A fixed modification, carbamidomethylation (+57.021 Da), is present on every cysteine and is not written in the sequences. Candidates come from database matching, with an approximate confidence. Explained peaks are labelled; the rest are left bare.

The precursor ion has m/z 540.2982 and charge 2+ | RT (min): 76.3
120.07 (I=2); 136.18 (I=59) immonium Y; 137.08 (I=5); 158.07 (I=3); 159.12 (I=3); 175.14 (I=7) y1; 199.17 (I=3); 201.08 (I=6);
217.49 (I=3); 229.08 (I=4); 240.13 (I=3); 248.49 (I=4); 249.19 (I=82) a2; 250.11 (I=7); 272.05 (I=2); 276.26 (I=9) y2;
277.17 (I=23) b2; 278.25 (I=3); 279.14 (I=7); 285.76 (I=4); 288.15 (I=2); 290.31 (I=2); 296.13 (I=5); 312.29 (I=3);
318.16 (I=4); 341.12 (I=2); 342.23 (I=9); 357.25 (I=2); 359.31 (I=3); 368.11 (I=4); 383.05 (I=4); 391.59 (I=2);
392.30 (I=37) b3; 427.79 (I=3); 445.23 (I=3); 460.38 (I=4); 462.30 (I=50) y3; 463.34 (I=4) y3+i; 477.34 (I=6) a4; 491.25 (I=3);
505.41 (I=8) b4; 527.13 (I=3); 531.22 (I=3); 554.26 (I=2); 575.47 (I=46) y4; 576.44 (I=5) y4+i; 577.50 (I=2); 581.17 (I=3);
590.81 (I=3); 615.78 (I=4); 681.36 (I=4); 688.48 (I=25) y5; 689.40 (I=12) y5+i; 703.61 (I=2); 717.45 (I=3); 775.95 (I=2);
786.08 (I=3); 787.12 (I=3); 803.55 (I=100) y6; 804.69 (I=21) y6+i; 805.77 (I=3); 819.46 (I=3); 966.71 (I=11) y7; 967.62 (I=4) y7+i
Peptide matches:
#1 LYDLIWTR: 0.99
Error: +0.7 ppm
Intensity explained: 76%
Protein: DNA topoisomerase 1 (topA, A0AAX3WAC4)
Protein positions: 376-383
Protein's organism: Methylorubrum extorquens
Measured neutral mass: 1078.582 Da

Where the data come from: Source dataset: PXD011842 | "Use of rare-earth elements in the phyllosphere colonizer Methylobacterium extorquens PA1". Sample species: Methylorubrum extorquens PA1. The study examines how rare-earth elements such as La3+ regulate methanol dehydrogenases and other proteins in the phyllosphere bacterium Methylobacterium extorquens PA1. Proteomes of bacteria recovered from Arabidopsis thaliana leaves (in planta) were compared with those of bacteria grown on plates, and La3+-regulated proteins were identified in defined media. Experimental condition: strain: PA1; material: bacterial cells. The protein sample was treated with trypsin for digestion. The spectra come from Orbitrap Fusion, and fragmentation was by HCD. Expect fragment mass errors of up to 0.5 m/z.